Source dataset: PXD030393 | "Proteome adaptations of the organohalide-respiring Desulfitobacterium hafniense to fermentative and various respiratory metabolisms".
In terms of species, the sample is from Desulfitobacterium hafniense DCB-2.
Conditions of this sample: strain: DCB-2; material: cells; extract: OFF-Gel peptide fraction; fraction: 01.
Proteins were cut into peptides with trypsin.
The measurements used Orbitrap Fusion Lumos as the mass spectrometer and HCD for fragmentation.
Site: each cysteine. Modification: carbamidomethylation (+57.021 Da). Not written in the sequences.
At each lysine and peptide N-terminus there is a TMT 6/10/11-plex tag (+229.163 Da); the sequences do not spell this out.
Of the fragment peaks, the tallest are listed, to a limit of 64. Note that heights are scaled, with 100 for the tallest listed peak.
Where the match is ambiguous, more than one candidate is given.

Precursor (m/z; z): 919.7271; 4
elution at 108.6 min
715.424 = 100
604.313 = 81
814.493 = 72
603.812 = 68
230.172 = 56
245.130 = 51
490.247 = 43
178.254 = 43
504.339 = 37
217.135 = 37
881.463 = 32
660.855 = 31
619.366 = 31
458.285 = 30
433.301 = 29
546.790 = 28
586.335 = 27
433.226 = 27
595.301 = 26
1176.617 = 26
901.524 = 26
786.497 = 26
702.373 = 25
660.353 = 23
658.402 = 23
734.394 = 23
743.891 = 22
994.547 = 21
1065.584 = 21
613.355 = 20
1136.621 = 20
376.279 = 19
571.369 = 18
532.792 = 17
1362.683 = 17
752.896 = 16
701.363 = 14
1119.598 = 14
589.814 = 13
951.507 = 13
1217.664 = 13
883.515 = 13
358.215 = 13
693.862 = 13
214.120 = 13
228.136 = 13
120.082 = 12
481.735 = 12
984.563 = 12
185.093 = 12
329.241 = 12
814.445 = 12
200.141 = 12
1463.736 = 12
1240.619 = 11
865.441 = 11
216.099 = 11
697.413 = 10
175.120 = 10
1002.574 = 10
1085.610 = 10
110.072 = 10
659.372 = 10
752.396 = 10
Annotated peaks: [(175.120, "y1 +R"), (1240.619, "y11"), (329.241, "b1 +V"), (458.285, "b2 +E"), (571.369, "b3 +L"), (658.402, "b4 +S"), (715.424, "b5 +G"), (814.493, "b6 +V"), (901.524, "b7 +S"), (1002.574, "b8 +T"), (1217.664, "b10 +TN"), (586.335, "y5-CH4SO"), (701.363, "y6-CH4SO"), (814.445, "y7-CH4SO"), (951.507, "y8-CH4SO"), (1119.598, "y10-CH4SO"), (1176.617, "y11-CH4SO"), (1362.683, "y13-CH4SO"), (1463.736, "y14-CH4SO"), (697.413, "b5-H2O"), (883.515, "b7-H2O"), (984.563, "b8-H2O"), (1085.610, "b9-H2O"), (786.497, "a6"), (358.215, "internal-LPF"), (110.072, "imm. H"), (120.082, "imm. F"), (230.172, "cleaved tag")]
Proposed peptides:
1) VELSGVSTTNVNLPFITM(+15.99)TGEGPAHLDM(+15.99)NITR (0.90)
Monoisotopic mass: 3674.8487 Da; Precursor mass error: +8.3 ppm; Intensity explained: 40%; Bonds covered: 11 of 31; Protein match: Chaperone protein DnaK (dnaK, B8FUN4); Location: 242-273; Organism: Desulfitobacterium hafniense; Observed mass: 3674.879 Da